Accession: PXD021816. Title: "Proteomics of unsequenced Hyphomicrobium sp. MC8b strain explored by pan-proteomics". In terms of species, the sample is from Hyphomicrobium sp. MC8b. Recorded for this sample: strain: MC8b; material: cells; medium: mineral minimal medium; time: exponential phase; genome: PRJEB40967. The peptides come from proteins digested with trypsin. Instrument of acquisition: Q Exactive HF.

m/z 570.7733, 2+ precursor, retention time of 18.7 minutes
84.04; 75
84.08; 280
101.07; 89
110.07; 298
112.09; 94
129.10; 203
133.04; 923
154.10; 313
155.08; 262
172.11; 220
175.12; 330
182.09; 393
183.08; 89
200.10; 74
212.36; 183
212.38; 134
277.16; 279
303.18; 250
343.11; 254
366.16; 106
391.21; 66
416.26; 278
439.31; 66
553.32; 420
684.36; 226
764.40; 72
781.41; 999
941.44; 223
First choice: QAC(+57.02)PMHLGAR 0.99
Calculated monoisotopic mass: 1139.5328 Da | Mass error: -0.7 ppm | Intensity explained: 79% | Cleavages seen: 7 of 9 | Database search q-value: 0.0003 | Precursor neutral mass: 1139.532 Da
Annotation:
84.04; 75 "Q-NH3 immonium"
84.08; 280 "unassigned"
101.07; 89 "a_1"
110.07; 298 "H immonium"
112.09; 94 "R-NH3 immonium"
129.10; 203 "unassigned"
133.04; 923 "C(cam) immonium"
154.10; 313 "unassigned"
155.08; 262 "unassigned"
172.11; 220 "a_2"
175.12; 330 "y_1"
182.09; 393 "b_2-H2O"
183.08; 89 "b_2-NH3"
200.10; 74 "b_2"
212.36; 183 "unassigned"
212.38; 134 "unassigned"
277.16; 279 "y_5++"
303.18; 250 "y_3"
343.11; 254 "b_3-NH3"
366.16; 106 "int. PMH"
391.21; 66 "y_7++"
416.26; 278 "y_4"
439.31; 66 "unassigned"
553.32; 420 "y_5"
684.36; 226 "y_6"
764.40; 72 "unassigned"
781.41; 999 "y_7"
941.44; 223 "y_8"